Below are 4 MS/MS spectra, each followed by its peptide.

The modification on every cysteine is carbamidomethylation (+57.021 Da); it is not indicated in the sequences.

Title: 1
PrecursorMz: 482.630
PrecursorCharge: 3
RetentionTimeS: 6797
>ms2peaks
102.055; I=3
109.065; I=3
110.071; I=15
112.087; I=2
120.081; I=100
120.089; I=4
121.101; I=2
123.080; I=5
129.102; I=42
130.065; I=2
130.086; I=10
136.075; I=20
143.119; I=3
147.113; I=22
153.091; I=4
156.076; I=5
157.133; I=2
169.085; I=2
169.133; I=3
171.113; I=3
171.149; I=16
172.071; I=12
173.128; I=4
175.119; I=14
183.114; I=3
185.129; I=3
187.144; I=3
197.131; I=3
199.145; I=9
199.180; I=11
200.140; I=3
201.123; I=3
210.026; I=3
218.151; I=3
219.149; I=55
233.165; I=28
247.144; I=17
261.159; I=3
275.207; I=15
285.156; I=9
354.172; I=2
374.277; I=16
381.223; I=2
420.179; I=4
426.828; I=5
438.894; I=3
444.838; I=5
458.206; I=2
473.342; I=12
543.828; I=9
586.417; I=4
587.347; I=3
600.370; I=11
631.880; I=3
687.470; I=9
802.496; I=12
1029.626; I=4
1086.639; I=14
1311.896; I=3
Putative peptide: VFIGNLN[+0.9840]TLVVKK, probability 0.90; alternatively VFIGN[+0.9840]LNTLVVKK, probability 0.05
Too few site-determining ions to place the modification firmly.
Measured neutral mass: 1444.868 Da
Identified fragments for the first candidate:
120.081	imm. F
129.102	y1-H2O+
130.086	y1-NH3+
143.119	int IG-CO
147.113	y1+
171.113	int IG
171.149	int VV-CO
172.071	int GN
199.145	int VV
219.149	a2+
233.165	int FI-CO
247.144	b2+
261.159	int FI
275.207	y2+
285.156	int IGN
374.277	y3+
473.342	y4+
543.828	y10++
586.417	y5+
600.370	y11++
687.470	y6+
802.496	y7+
1029.626	y9+
1086.639	y10+

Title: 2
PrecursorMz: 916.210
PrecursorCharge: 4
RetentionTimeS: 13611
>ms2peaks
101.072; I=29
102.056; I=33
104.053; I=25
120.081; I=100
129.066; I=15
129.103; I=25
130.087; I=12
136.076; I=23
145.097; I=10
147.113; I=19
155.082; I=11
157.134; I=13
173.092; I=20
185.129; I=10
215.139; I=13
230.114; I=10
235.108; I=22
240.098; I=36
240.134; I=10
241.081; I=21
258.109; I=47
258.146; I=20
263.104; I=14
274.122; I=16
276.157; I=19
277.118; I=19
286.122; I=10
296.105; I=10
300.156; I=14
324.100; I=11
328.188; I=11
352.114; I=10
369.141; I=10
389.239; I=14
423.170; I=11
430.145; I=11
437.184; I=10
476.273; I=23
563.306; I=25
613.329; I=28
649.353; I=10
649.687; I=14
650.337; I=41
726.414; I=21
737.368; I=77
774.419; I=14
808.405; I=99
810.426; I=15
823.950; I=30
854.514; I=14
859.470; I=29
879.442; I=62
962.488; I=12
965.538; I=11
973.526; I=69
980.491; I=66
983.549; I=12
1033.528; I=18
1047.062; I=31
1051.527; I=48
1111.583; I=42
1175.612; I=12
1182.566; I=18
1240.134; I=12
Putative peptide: EIVRDIKEKLCYVALDFEQEMATAASSSSLEK picked at isotope +1, probability 0.90
Measured neutral mass: 3660.811 Da (M+1 peak)
Identified fragments:
101.072	imm. Q
102.056	a1+
104.053	imm. M
120.081	imm. F
129.103	y1-H2O+
130.087	y1-NH3+
136.076	imm. Y
145.097	int AT-CO
147.113	y1+
155.082	int AT-H2O
157.134	int AL-CO
173.092	int AT
185.129	int AL
215.139	a2+
230.114	int AAS
235.108	int DF-CO
240.098	int EQ-H2O
258.109	int EQ
258.146	y2-H2O+
263.104	int DF
274.122	int LC
276.157	y2+
277.118	int FE
296.105	int CY-CO
300.156	int ALD
324.100	int CY
389.239	y3+
423.170	int CYV
437.184	int LCY
476.273	y4+
563.306	y5+
613.329	b5+
649.353	b16+++
649.687	b16+++ 13C
650.337	y6+
726.414	b6+
737.368	y7+
774.419	b12++
808.405	y8+
823.950	b13++
854.514	b7+
859.470	b14++
879.442	y9+
962.488	y10-H2O+
965.538	b8-H2O+
973.526	b16++
980.491	y10+
983.549	b8+
1047.062	b17++
1051.527	y11+
1111.583	b18++
1175.612	b19++
1182.566	y12+
1240.134	b20++

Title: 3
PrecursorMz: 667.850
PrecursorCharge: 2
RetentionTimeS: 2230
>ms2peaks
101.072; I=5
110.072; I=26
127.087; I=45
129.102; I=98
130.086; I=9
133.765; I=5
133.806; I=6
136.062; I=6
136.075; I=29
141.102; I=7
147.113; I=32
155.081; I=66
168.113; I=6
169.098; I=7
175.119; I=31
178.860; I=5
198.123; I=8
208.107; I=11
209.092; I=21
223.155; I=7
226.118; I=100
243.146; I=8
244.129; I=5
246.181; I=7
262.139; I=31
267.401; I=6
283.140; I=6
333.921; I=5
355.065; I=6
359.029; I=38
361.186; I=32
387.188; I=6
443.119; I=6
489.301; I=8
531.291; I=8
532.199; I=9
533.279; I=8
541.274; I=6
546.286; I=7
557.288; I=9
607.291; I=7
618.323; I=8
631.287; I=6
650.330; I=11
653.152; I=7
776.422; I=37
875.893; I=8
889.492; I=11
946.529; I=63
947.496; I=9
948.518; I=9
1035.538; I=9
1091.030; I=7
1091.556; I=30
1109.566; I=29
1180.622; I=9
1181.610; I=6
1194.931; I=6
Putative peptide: GPAYGLSAEVKN[+0.9840]K, probability 0.99
Measured neutral mass: 1333.685 Da
Identified fragments:
127.087	a2+
129.102	y1-H2O+
130.086	y1-NH3+
136.075	imm. Y
141.102	int PA-CO
147.113	y1+
155.081	b2+
169.098	int PA
198.123	a3+
208.107	b3-H2O+
226.118	b3+
244.129	y2-H2O+
262.139	y2+
387.188	int SAEV
489.301	y4+
541.274	b6-H2O+
546.286	y10-H2O++
776.422	y7+
889.492	y8+
946.529	y9+
1091.556	y10-H2O+
1109.566	y10+
1180.622	y11+

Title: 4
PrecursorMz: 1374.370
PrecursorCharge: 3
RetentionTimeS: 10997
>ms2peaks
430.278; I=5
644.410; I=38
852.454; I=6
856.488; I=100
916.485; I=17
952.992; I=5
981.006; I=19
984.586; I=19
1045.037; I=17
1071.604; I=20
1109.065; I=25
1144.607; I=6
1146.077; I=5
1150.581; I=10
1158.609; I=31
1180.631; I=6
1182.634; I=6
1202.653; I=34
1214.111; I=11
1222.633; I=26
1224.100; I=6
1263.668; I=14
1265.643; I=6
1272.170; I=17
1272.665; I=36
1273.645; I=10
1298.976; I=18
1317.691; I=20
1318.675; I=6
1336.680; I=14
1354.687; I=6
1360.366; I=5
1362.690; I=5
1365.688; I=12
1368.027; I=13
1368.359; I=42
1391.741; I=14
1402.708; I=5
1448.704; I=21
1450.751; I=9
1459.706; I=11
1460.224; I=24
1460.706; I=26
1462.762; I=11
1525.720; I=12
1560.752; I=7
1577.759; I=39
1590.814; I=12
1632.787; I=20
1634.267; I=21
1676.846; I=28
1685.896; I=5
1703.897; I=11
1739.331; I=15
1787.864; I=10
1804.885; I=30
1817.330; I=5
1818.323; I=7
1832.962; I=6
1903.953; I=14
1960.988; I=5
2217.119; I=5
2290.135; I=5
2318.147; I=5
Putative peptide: KVHEEEIRELQAQLQEQQVQVEMDMSKPDLTAALR picked at isotope +1, probability 0.90
Measured neutral mass: 4120.088 Da (M+1 peak)
Identified fragments:
430.278	y4+
644.410	y6+
852.454	b14++
856.488	y8+
916.485	b15++
981.006	b16++
984.586	y9+
1045.037	b17++
1071.604	y10+
1109.065	b18++
1150.581	b9+
1158.609	b19++
1202.653	y11+
1214.111	b20-NH3++
1222.633	b20++
1263.668	b10+
1265.643	y22++
1272.170	b21++
1272.665	b21++ 13C
1317.691	y12+
1336.680	b22++
1368.027	precursor-H2O+++
1368.359	precursor-NH3+++
1391.741	b11+
1448.704	y13+
1459.706	b24++
1462.762	b12+
1560.752	y14-NH3+
1577.759	y14+
1590.814	b13+
1632.787	b27++
1676.846	y15+
1685.896	b14-H2O+
1703.897	b14+
1787.864	y16-NH3+
1804.885	y16+
1903.953	y17+
1960.988	b16+
2217.119	b18+

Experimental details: The sample derives from Homo sapiens. The protein sample was treated with trypsin for digestion. The method of fragmentation was HCD.